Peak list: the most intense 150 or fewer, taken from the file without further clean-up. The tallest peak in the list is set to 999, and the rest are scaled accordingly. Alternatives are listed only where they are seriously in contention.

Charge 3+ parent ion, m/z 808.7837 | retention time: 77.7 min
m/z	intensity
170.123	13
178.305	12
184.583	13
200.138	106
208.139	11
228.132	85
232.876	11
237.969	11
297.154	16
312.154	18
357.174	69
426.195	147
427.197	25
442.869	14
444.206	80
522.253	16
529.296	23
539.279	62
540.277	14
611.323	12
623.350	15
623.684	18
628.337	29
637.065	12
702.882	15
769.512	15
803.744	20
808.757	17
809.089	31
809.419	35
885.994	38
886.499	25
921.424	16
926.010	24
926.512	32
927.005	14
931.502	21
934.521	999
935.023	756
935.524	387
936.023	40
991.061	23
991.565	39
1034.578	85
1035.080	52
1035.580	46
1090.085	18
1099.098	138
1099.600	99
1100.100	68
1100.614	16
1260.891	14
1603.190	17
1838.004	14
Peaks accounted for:
y6: 628.337
y13++: 702.882
y16++: 885.994
y17++: 934.521
y18++: 991.061
y19++: 1034.578
y20++: 1099.098
b2: 228.132
b3: 357.174
b4: 444.206
b11++: 623.350
y17-NH3++: 926.010
y20-H2O++: 1090.085
b4-H2O: 426.195
b5-H2O: 539.279
a2: 200.138
b4-H2O iso1: 427.197
b5-H2O iso1: 540.277
y16++ iso1: 886.499
y17-NH3++ iso1: 926.512
y17++ iso1: 935.023
y17++ iso2: 935.524
y17++ iso3: 936.023
y18++ iso1: 991.565
y19++ iso1: 1035.080
y19++ iso2: 1035.580
y20++ iso1: 1099.600
y20++ iso2: 1100.100
Best candidate: [Carbamidomethyl]-GLESLPPLRPQQNPVLPVAGER, probability 35%
Neutral mass: 2423.329 Da

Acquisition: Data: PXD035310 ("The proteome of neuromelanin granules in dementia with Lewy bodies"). The sample comes from Homo sapiens. The sample was digested using trypsin. Fragmentation was carried out by HCD, with Orbitrap Fusion Lumos as the instrument.